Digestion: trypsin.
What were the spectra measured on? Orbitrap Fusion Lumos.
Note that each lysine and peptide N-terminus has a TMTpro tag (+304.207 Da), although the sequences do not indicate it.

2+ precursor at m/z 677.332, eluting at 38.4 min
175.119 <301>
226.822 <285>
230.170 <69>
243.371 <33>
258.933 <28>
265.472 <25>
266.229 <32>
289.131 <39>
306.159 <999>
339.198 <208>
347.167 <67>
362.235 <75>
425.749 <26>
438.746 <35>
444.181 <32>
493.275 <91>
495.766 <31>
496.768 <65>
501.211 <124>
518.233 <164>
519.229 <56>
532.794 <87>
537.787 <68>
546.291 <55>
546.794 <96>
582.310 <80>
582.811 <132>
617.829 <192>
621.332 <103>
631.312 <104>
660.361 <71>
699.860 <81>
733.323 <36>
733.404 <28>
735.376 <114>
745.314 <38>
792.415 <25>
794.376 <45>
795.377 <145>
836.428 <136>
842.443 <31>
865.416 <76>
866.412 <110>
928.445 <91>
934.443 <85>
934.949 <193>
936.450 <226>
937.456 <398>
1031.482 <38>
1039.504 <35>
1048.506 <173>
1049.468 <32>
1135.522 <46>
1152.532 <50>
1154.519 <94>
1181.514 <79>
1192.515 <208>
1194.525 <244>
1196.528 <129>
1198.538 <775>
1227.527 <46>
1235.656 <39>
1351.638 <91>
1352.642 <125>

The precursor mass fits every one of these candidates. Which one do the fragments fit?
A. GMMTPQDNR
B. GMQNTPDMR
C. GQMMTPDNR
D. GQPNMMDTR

Answer: B (GMQNTPDMR). Matched b and y ion counts: 3 for A, 10 for B, 4 for C and 2 for D.

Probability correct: 99%
Ion assignments: y2 306.16 | y1 175.12 | b7 1048.51 | y4 518.23 | b5 836.43 | y4-NH3 501.21 | b4 735.38 | b3 621.33 | b2 493.28 | b1 362.24 | y2-NH3 289.13 | b7-NH3 1031.48 | y6 733.32
Probably co-isolated: RTDAQNTAAYIGNGDR, charge 3, m/z 676.34; its peaks: y3 347.17 | y6 631.31 | y7 794.38 | y8 865.42 | y9 936.45